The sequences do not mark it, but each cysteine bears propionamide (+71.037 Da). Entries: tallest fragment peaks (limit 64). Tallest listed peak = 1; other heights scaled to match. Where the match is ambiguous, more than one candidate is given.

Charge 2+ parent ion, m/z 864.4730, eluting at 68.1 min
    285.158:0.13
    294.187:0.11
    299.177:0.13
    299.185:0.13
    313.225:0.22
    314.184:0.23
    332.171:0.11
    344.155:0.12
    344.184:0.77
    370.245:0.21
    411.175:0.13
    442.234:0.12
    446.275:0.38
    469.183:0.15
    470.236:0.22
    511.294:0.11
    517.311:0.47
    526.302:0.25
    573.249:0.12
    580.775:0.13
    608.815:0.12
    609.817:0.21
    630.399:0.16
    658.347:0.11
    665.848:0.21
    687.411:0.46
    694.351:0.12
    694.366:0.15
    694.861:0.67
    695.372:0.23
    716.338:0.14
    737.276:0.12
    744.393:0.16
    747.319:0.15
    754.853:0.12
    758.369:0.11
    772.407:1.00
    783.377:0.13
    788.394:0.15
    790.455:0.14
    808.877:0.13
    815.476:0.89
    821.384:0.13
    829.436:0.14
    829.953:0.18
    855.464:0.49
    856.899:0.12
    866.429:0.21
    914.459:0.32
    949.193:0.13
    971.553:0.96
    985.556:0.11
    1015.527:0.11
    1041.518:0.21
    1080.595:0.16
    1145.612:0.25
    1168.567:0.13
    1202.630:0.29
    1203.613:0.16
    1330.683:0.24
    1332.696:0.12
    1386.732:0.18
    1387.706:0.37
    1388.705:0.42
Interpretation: ALGVGGAGCGVQGLASLAR
Posterior probability: 99%
Molecular formula: C72H126N24O23S
Backbone bonds with an ion: 11 of 18
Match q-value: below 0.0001
Protein match: F-box only protein 41 (FBXO41, Q8TF61)
Position in protein: 747-765
Protein's organism: Homo sapiens
Observed mass: 1726.931 Da
Fragment ions: int. GVQ at 285.16, y4 at 446.28, y5 at 517.31, b7 at 526.30, y6 at 630.40, y14^2 at 665.85, y7 at 687.41, y15^2 at 694.37, y17^2 at 772.41, y8 at 815.48, prec-18^2 at 855.46, y10 at 971.55, b12 at 1041.52, y11 at 1145.61, y12 at 1202.63, y14 at 1330.68, y15 at 1387.71, y15+i at 1388.71

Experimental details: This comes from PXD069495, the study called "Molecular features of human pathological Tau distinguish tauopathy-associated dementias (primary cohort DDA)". Species: Homo sapiens. The sample: material: cerebral cortex; clinical group: chronic traumatic encephalopathy; extract: sarkosyl-insoluble fraction. The digesting enzyme was trypsin. The instrument used was timsTOF Pro.